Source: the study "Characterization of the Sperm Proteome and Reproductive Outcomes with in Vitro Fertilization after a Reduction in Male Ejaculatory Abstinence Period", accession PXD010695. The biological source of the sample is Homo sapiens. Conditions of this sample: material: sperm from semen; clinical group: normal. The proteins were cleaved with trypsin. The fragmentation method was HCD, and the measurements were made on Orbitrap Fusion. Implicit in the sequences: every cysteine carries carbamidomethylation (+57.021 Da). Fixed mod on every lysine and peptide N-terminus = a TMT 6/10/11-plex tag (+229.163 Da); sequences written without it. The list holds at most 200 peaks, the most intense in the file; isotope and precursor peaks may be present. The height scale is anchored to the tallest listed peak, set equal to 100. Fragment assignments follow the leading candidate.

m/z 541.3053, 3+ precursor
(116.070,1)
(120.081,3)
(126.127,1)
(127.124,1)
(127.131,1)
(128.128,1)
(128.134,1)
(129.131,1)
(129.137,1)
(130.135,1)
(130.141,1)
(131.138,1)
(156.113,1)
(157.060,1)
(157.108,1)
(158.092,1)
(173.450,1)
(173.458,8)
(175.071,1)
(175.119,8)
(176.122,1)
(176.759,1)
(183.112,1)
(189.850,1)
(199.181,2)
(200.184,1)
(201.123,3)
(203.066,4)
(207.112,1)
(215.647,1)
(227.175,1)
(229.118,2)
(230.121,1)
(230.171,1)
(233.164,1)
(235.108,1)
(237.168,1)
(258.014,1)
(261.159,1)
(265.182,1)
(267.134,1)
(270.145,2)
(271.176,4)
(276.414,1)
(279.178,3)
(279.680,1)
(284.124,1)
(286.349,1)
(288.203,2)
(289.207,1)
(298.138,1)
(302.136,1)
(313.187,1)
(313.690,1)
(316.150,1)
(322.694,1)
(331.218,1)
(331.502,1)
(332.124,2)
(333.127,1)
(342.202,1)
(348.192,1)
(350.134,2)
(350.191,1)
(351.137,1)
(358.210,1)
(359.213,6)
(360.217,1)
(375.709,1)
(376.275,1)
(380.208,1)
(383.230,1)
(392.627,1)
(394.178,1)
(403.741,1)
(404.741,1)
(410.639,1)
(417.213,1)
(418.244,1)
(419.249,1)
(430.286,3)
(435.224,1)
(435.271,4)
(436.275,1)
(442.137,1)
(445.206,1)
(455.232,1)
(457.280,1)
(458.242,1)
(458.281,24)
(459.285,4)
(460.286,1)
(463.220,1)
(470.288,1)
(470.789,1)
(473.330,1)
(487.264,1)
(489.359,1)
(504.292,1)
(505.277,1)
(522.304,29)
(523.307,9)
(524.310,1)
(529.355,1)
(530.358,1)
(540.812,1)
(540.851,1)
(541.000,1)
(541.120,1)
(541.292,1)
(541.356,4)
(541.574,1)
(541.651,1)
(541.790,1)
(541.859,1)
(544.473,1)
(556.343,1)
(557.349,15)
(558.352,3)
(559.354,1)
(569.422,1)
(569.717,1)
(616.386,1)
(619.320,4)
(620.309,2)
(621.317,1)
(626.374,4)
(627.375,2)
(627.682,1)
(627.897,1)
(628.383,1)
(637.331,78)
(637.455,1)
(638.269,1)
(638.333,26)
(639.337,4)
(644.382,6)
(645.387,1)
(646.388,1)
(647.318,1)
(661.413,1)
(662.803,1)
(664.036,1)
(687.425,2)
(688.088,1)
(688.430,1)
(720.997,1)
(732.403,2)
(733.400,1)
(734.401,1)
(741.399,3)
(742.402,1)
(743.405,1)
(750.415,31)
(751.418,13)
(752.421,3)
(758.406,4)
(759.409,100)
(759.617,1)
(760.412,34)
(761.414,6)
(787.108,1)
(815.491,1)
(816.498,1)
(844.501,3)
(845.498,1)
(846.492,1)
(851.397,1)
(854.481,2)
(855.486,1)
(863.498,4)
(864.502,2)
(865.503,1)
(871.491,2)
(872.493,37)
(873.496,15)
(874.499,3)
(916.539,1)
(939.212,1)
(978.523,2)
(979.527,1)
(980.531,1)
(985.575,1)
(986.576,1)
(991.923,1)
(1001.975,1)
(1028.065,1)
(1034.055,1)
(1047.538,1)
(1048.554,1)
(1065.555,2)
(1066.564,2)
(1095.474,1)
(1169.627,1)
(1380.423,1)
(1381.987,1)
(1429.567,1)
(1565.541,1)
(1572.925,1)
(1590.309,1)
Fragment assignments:
y1 +R	175.12
y2 +L	288.20
y3 +F	435.27
y4 +S	522.30
y5 +D	637.33
y6 +I	750.42
y6(2+)	375.71
y7 +L	863.50
y8 +D	978.52
y9 +S	1065.56
b1 +E	359.21
b2 +V	458.28
b3 +V	557.35
b4 +S	644.38
b5 +D	759.41
b6 +L	872.49
b7 +I	985.58
y1-H2O	157.11
y1-NH3	158.09
y2-NH3	271.18
y3-NH3	418.24
y4-H2O	504.29
y4-NH3	505.28
y5-H2O	619.32
y5-NH3	620.31
y6-H2O	732.40
y9-H2O	1047.54
b4-H2O	626.37
b5-H2O	741.40
b6-H2O	854.48
b9-H2O	1169.63
a1	331.22
a2	430.29
a3	529.36
a4	616.39
a6	844.50
internal SD-CO	175.07
internal LI-CO	199.18
internal DL-CO	201.12
internal SD	203.07
internal SF-CO	207.11
internal LI	227.18
internal DL	229.12
internal FL-CO	233.16
internal SF	235.11
internal FL	261.16
internal VSD-H2O	284.12
internal SDL-H2O	298.14
internal VSD	302.14
internal SDL	316.15
internal DSF-H2O	332.12
internal DLI	342.20
internal SFL	348.19
internal DSF	350.13
internal IDSF	463.22
immonium F	120.08
cleaved tag	230.17
reporter ion	126.13
reporter ion	127.12
reporter ion	127.13
reporter ion	128.13
reporter ion	128.13
reporter ion	129.13
reporter ion	129.14
reporter ion	130.14
reporter ion	130.14
reporter ion	131.14
y1 13C	176.12
internal LI-CO 13C	200.18
internal DL 13C	230.12
y2 13C	289.21
internal DSF-H2O 13C	333.13
internal DSF 13C	351.14
b1 13C	360.22
y3-NH3 13C	419.25
y3 13C	436.28
b2 13C	459.29
b2 13C2	460.29
y4 13C	523.31
y4 13C2	524.31
a3 13C	530.36
b3 13C	558.35
b3 13C2	559.35
y5-NH3 13C	621.32
b4-H2O 13C	627.38
b4-H2O 13C2	628.38
y5 13C	638.33
y5 13C2	639.34
b4 13C	645.39
b4 13C2	646.39
y6-H2O 13C	733.40
y6-H2O 13C2	734.40
b5-H2O 13C	742.40
b5-H2O 13C2	743.41
y6 13C	751.42
y6 13C2	752.42
b5 13C	760.41
b5 13C2	761.41
a6 13C	845.50
b6-H2O 13C	855.49
y7 13C	864.50
y7 13C2	865.50
b6 13C	873.50
b6 13C2	874.50
y8 13C	979.53
y8 13C2	980.53
b7 13C	986.58
y9 13C	1066.56
Top candidate: EVVSDLIDSFLR
Reliability: 0.99
Bonds covered: 11 of 11
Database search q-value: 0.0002
From protein: A-kinase anchor protein 3 (AKAP3, O75969)
Protein's organism: Homo sapiens
Neutral mass: 1620.894 Da
Residues whose order the peaks leave open: none